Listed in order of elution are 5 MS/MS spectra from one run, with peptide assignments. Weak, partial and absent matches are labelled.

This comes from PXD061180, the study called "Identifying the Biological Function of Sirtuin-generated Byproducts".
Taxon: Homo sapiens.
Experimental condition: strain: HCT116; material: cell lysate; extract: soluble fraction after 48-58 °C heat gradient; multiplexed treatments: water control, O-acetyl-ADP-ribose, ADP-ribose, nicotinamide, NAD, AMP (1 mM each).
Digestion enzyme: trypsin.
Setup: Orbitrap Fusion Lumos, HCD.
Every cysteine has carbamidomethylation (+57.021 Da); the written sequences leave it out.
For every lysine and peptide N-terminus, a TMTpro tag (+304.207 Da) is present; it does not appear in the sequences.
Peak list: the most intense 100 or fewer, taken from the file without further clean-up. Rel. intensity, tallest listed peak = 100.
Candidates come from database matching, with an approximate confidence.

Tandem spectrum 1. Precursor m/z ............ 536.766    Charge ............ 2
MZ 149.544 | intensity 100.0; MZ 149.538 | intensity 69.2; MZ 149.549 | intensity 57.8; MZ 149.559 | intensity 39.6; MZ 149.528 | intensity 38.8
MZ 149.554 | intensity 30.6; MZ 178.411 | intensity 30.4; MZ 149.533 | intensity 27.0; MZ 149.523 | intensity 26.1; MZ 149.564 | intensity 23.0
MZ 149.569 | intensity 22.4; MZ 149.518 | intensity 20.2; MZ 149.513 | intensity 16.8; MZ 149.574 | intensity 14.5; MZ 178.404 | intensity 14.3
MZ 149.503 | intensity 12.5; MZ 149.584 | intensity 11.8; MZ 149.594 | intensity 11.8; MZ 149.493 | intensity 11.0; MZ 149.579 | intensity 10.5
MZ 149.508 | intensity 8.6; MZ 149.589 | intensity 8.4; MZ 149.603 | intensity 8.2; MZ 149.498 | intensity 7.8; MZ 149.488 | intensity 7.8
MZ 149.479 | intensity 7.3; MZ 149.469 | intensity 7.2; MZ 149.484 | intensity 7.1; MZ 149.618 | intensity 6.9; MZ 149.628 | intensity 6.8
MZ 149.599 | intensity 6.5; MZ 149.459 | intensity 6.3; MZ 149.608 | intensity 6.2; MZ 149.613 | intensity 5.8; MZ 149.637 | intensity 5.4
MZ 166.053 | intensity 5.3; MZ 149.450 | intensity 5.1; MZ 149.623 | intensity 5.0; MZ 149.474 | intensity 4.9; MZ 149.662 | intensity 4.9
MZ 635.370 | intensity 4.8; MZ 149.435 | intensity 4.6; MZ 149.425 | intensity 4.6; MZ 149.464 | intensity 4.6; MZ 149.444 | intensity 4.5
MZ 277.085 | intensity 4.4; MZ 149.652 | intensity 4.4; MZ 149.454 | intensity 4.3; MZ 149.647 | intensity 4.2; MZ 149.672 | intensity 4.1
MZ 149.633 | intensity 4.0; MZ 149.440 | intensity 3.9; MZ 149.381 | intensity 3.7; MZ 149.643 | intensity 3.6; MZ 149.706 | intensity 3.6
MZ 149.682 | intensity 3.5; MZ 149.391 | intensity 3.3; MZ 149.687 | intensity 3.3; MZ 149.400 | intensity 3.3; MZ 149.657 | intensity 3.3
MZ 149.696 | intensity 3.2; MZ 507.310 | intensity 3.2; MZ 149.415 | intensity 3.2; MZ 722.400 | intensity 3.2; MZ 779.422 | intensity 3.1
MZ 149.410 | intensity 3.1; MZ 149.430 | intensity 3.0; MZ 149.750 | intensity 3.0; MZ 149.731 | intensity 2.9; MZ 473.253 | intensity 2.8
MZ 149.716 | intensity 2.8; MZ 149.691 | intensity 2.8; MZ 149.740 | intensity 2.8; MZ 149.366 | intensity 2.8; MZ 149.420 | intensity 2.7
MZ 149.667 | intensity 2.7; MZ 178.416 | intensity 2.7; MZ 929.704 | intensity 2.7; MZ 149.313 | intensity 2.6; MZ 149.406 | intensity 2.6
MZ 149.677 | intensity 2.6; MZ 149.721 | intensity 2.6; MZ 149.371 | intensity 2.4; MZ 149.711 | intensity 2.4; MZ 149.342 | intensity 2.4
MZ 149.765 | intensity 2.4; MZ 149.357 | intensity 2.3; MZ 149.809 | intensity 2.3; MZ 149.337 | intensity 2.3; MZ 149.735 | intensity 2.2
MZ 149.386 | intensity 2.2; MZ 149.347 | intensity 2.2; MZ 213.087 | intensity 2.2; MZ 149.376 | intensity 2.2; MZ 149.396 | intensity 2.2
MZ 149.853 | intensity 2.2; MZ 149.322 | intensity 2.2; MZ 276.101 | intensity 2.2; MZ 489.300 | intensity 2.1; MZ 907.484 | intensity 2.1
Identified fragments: y(1)+ = 166.053, b(2)+ = 507.310, b(3)+ = 635.370, b(4)+ = 722.400, b(5)+ = 779.422, b(6)+ = 907.484, y(2)-H2O+ = 276.101, y(2)-NH3+ = 277.085, b(2)-H2O+ = 489.300
Assignment: TTQSGQM(ox)
Estimated probability: 0.50
Precursor neutral mass: 1071.517 Da

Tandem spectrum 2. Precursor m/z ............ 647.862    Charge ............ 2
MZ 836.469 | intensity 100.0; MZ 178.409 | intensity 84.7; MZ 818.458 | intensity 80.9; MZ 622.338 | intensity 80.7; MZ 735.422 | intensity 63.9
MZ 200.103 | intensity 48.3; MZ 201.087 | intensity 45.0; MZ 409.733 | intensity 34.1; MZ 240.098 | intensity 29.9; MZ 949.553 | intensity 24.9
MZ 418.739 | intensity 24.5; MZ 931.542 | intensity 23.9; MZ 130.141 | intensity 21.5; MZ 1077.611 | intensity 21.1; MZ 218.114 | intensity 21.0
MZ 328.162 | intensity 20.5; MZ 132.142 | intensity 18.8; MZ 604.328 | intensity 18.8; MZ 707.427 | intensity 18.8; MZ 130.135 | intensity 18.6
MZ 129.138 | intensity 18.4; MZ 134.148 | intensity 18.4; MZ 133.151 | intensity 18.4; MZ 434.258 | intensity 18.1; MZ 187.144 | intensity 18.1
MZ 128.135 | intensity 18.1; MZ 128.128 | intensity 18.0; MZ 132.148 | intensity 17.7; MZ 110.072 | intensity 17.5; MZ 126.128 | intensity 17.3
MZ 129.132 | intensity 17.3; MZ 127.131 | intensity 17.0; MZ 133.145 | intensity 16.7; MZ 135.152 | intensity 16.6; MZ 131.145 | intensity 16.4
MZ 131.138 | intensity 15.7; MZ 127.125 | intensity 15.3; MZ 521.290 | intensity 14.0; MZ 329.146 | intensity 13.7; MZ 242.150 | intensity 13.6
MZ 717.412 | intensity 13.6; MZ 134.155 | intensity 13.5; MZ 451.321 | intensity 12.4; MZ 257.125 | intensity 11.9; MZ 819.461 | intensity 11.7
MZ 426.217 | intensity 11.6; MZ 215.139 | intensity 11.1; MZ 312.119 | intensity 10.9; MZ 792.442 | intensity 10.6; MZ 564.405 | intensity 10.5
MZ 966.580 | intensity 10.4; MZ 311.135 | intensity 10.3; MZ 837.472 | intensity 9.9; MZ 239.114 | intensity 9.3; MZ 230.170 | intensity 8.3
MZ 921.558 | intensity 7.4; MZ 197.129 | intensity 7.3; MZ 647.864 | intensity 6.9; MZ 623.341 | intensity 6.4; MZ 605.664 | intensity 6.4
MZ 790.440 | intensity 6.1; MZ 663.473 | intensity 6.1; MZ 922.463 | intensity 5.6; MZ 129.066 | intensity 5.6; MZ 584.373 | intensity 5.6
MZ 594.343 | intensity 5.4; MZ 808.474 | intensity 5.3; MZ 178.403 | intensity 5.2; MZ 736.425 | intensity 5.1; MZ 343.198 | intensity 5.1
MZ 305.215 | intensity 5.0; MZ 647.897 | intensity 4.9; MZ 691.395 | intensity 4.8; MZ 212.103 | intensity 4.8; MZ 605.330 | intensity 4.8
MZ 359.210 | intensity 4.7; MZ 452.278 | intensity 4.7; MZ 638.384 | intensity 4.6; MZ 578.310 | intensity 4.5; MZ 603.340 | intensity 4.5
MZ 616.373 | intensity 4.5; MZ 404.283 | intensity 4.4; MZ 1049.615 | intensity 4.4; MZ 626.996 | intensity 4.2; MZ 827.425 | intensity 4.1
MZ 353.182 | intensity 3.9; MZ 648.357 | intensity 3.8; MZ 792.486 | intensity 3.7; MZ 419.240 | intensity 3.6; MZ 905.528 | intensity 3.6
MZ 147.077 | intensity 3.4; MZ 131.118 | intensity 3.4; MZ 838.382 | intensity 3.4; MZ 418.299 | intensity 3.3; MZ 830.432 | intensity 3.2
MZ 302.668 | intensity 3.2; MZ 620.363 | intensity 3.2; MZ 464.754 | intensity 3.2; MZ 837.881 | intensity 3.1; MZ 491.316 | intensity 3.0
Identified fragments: y(2)+ = 218.114, b(1)+ = 434.258, b(2)+ = 521.290, b(3)+ = 622.338, b(4)+ = 735.422, b(5)+ = 836.469, b(6)+ = 949.553, b(7)+ = 1077.611, y(2)-H2O+ = 200.103, y(2)-NH3+ = 201.087, y(3)-H2O+ = 328.162, y(3)-NH3+ = 329.146, b(3)-H2O+ = 604.328, b(4)-H2O+ = 717.412, b(5)-H2O+ = 818.458, b(6)-H2O+ = 931.542, a(3)+ = 594.343, a(4)+ = 707.427, a(5)+ = 808.474, a(6)+ = 921.558, a(7)+ = 1049.615, prec++ = 647.864, internal-TI-CO = 187.144, internal-TI-H2O = 197.129, internal-TI = 215.139, internal-LQ = 242.150, internal-QQ = 257.125, internal-TLQ = 343.198, cleaved tag = 305.215, reporter ion = 126.128, reporter ion = 127.125, reporter ion = 127.131, reporter ion = 128.128, reporter ion = 128.135, reporter ion = 129.132, reporter ion = 129.138, reporter ion = 130.135, reporter ion = 130.141, reporter ion = 131.138, reporter ion = 131.145, reporter ion = 132.142, reporter ion = 132.148, reporter ion = 133.145, reporter ion = 133.151, reporter ion = 134.148, reporter ion = 134.155, reporter ion = 135.152, b(3)-H2O+ 13C = 605.330, b(3)+ 13C = 623.341, b(4)+ 13C = 736.425, b(5)-H2O+ 13C = 819.461, b(5)+ 13C = 837.472
Assignment: ESTITLQQA
Estimated probability: 0.99
Bond coverage: 7 of 8; Precursor neutral mass: 1293.709 Da

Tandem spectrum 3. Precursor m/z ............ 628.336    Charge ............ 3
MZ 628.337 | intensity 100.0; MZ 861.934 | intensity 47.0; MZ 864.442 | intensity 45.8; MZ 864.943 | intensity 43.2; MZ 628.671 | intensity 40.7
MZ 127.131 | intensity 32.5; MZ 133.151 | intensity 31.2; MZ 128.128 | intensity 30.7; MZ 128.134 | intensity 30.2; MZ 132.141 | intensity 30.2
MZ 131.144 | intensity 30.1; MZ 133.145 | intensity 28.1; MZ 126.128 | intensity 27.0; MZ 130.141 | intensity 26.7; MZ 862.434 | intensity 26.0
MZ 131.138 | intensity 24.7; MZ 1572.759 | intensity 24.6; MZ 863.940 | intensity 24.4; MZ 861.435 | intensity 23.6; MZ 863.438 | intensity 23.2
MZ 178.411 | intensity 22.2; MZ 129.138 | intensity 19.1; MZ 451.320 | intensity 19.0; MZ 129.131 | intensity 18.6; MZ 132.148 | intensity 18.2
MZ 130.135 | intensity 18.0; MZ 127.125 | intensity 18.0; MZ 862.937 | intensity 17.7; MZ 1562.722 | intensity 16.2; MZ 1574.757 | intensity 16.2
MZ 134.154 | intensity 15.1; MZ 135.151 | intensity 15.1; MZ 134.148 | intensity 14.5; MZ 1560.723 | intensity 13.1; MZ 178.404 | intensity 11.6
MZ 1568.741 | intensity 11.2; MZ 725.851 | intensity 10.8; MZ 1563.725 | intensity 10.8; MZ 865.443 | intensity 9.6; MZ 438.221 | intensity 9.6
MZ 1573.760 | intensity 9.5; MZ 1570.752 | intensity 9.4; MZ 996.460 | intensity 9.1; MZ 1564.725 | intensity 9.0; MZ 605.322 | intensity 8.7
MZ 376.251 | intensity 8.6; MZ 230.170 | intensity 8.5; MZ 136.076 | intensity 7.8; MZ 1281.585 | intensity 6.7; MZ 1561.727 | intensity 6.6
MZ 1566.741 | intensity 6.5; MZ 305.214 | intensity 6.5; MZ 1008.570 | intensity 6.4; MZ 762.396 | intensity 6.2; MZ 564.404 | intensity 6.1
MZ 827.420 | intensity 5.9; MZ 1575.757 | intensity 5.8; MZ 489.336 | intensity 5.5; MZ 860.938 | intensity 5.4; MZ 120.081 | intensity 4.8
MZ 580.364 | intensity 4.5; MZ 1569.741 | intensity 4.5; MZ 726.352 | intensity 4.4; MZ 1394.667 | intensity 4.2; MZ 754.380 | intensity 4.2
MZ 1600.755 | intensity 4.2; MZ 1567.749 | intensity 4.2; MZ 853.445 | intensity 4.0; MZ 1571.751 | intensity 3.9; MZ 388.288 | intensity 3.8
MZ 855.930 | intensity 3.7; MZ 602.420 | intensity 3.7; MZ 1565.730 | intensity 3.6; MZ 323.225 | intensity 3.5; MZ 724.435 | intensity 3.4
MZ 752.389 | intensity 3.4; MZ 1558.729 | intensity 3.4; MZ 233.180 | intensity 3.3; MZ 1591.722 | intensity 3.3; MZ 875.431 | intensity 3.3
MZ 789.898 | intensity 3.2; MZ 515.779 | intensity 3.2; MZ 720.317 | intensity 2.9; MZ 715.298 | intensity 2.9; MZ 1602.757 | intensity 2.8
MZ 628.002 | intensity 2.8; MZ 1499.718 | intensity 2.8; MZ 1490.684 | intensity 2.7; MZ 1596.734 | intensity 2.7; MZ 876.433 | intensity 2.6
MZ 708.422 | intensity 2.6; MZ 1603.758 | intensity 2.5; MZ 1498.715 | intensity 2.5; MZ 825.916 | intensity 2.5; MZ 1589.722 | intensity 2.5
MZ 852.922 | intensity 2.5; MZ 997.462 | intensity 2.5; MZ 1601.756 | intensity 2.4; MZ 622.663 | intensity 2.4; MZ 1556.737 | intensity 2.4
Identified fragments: y(1)+ = 451.320, y(4)+ = 853.445, y(8)+ = 1281.585, y(9)+ = 1394.667, y(10)++ = 754.380, b(1)+ = 376.251, b(2)+ = 489.336, b(3)+ = 602.420, prec-NH3+++ = 622.663, prec+++ = 628.337, imm(Y) = 136.076, cleaved tag = 305.214, reporter ion = 126.128, reporter ion = 127.125, reporter ion = 127.131, reporter ion = 128.128, reporter ion = 128.134, reporter ion = 129.131, reporter ion = 129.138, reporter ion = 130.135, reporter ion = 130.141, reporter ion = 131.138, reporter ion = 131.144, reporter ion = 132.141, reporter ion = 132.148, reporter ion = 133.145, reporter ion = 133.151, reporter ion = 134.148, reporter ion = 134.154, reporter ion = 135.151, prec+++ 13C = 628.671
Assignment: ALLGYADNQCK and a sodium ion in place of a proton (+21.982 Da), position not fixed by the fragments
Estimated probability: 0.40
Precursor neutral mass: 1881.986 Da

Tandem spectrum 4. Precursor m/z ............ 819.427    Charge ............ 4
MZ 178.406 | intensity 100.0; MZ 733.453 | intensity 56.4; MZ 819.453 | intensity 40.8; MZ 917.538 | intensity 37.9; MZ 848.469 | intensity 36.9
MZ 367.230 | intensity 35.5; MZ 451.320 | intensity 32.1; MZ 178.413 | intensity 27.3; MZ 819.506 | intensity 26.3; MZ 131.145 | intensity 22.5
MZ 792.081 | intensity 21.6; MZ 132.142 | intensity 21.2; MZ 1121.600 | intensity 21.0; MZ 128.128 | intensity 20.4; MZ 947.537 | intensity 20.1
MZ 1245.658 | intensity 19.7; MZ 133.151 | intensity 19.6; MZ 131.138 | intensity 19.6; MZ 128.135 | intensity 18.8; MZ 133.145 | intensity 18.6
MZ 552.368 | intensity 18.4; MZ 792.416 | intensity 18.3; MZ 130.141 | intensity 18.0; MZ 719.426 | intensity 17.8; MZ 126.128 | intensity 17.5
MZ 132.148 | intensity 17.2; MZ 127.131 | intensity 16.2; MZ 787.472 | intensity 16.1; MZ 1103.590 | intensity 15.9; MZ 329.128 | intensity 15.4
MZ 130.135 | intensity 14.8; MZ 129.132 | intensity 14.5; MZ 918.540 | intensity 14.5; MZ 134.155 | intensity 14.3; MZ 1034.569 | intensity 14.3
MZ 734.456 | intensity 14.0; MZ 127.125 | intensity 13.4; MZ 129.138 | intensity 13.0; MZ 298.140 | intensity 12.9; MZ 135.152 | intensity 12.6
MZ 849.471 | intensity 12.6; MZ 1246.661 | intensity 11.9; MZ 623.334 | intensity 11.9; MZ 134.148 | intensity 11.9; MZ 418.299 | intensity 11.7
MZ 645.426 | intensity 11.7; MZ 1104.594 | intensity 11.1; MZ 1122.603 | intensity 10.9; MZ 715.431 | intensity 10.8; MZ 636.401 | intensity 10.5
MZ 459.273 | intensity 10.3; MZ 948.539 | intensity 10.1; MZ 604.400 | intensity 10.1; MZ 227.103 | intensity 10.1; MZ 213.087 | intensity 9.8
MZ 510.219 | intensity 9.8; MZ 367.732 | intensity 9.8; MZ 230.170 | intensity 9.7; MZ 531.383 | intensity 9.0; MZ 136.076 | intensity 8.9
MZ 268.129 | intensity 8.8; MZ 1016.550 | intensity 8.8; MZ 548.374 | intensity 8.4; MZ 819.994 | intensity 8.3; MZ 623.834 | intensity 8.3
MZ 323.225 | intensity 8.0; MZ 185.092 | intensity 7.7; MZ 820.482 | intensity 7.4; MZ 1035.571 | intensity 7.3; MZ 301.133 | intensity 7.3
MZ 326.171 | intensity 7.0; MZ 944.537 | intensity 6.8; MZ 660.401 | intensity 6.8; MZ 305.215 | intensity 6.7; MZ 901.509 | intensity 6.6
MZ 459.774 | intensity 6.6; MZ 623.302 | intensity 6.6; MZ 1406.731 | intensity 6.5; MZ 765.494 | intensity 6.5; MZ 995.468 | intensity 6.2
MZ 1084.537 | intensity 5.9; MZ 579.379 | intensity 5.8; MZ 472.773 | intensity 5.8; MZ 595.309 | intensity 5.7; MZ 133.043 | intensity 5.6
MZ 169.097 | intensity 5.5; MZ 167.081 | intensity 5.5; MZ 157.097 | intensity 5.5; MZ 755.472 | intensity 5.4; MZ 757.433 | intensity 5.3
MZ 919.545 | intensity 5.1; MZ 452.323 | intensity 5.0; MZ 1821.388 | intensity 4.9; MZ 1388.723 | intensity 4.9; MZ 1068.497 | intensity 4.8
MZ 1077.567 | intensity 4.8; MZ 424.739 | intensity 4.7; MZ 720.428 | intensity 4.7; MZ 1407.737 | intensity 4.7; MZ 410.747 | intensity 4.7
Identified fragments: y(1)+ = 451.320, y(2)+ = 579.379, y(3)+ = 636.401, y(4)+ = 733.453, y(4)++ = 367.230, y(5)++ = 410.747, y(6)+ = 917.538, y(6)++ = 459.273, y(7)+ = 1077.567, y(9)+ = 1245.658, y(9)++ = 623.334, b(1)+ = 418.299, b(3)+ = 604.400, b(4)+ = 719.426, b(5)+ = 848.469, b(6)+ = 947.537, b(7)+ = 1034.569, b(8)+ = 1121.600, b(11)+ = 1406.731, b(7)-H2O+ = 1016.550, b(8)-H2O+ = 1103.590, b(11)-H2O+ = 1388.723, a(6)+ = 919.545, internal-SP-CO = 157.097, internal-SP-H2O = 167.081, internal-AP = 169.097, internal-SP = 185.092, internal-PD = 213.087, internal-PE = 227.103, internal-PEA = 298.140, internal-PDI = 326.171, internal-PAC = 329.128, internal-PEAPD = 510.219, internal-PEAPDI = 623.302, imm(C(cam)) = 133.043, cleaved tag = 305.215, reporter ion = 126.128, reporter ion = 127.125, reporter ion = 127.131, reporter ion = 128.128, reporter ion = 128.135, reporter ion = 129.132, reporter ion = 129.138, reporter ion = 130.135, reporter ion = 130.141, reporter ion = 131.138, reporter ion = 131.145, reporter ion = 132.142, reporter ion = 132.148, reporter ion = 133.145, reporter ion = 133.151, reporter ion = 134.148, reporter ion = 134.155, reporter ion = 135.152, y(4)++ 13C = 367.732, y(1)+ 13C = 452.323, y(6)++ 13C = 459.774, y(9)++ 13C = 623.834, b(4)+ 13C = 720.428, y(4)+ 13C = 734.456, b(5)+ 13C = 849.471, y(6)+ 13C = 918.540, b(6)+ 13C = 948.539, b(7)+ 13C = 1035.571, b(8)-H2O+ 13C = 1104.594, b(8)+ 13C = 1122.603, y(9)+ 13C = 1246.661, b(11)+ 13C = 1407.737
Assignment: LSVDEVSSPSTPEAPDIPACPSPGQK selected as M+1
Estimated probability: 0.99
Bond coverage: 16 of 25; Precursor neutral mass: 3273.679 Da (M+1 peak)

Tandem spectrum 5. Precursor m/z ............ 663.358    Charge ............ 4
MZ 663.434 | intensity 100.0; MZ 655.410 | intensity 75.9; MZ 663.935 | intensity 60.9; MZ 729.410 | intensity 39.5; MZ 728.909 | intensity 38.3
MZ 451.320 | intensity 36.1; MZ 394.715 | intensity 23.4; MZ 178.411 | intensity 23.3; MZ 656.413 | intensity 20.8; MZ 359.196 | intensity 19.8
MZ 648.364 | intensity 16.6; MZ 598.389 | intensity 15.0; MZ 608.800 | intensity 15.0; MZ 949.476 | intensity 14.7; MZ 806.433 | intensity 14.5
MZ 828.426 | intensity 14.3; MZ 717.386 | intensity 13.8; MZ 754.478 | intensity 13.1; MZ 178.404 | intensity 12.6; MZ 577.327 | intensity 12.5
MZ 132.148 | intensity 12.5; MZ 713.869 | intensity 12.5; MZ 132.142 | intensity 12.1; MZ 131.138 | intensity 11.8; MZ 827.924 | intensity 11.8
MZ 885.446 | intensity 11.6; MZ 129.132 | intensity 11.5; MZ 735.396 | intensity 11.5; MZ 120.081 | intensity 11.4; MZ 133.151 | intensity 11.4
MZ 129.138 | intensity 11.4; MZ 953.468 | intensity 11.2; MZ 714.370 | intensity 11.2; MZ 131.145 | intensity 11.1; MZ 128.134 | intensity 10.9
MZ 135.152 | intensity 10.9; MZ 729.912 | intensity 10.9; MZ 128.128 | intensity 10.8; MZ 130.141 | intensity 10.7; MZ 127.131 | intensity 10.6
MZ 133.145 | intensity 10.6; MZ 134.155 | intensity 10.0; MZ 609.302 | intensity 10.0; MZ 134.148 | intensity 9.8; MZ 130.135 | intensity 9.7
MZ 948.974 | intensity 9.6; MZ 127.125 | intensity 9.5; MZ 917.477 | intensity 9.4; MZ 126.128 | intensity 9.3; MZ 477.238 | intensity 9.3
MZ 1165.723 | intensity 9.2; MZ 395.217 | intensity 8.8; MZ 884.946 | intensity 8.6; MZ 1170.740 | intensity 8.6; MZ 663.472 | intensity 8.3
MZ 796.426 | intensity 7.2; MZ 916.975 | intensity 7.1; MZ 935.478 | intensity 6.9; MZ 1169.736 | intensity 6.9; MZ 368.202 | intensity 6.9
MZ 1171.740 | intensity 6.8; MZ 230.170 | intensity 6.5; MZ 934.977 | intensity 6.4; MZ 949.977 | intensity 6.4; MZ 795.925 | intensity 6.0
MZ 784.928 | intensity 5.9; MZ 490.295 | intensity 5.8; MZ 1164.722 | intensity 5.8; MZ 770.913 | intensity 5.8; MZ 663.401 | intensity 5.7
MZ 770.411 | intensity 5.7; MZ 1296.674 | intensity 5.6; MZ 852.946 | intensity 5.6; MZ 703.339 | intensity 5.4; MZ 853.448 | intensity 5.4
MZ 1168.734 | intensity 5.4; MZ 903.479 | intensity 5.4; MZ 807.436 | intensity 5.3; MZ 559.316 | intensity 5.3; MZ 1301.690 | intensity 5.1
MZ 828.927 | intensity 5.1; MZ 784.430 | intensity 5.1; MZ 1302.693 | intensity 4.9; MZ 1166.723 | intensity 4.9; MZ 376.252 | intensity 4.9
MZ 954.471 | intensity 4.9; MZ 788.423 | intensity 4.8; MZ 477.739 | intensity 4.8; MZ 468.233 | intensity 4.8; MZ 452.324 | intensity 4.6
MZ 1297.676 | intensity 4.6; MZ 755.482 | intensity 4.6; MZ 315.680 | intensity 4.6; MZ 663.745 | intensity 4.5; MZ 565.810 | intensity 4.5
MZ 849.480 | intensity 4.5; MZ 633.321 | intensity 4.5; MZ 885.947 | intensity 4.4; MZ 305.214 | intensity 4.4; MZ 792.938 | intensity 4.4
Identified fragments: y(1)+ = 451.320, y(2)+ = 598.389, y(3)+ = 655.410, y(4)+ = 754.478, y(10)++ = 728.909, y(11)++ = 792.938, y(12)++ = 849.480, b(1)+ = 376.252, b(3)+ = 490.295, b(4)+ = 577.327, b(5)+ = 648.364, b(6)+ = 735.396, b(7)+ = 806.433, b(8)+ = 953.468, y(11)-NH3++ = 784.430, b(4)-H2O+ = 559.316, b(6)-H2O+ = 717.386, b(7)-H2O+ = 788.423, internal-PLLD(na)NQ = 703.339, imm(F) = 120.081, cleaved tag = 305.214, reporter ion = 126.128, reporter ion = 127.125, reporter ion = 127.131, reporter ion = 128.128, reporter ion = 128.134, reporter ion = 129.132, reporter ion = 129.138, reporter ion = 130.135, reporter ion = 130.141, reporter ion = 131.138, reporter ion = 131.145, reporter ion = 132.142, reporter ion = 132.148, reporter ion = 133.145, reporter ion = 133.151, reporter ion = 134.148, reporter ion = 134.155, reporter ion = 135.152, y(1)+ 13C = 452.324, y(3)+ 13C = 656.413, y(10)++ 13C = 729.410, y(10)++ 13C2 = 729.912, y(4)+ 13C = 755.482, y(11)-NH3++ 13C = 784.928, b(7)+ 13C = 807.436, b(8)+ 13C = 954.471
Assignment: AGGSASAM(ox)LQPLLDNQVGFK + a sodium ion in place of a proton (+21.982 Da) (site open)
Estimated probability: 0.90
Precursor neutral mass: 2649.403 Da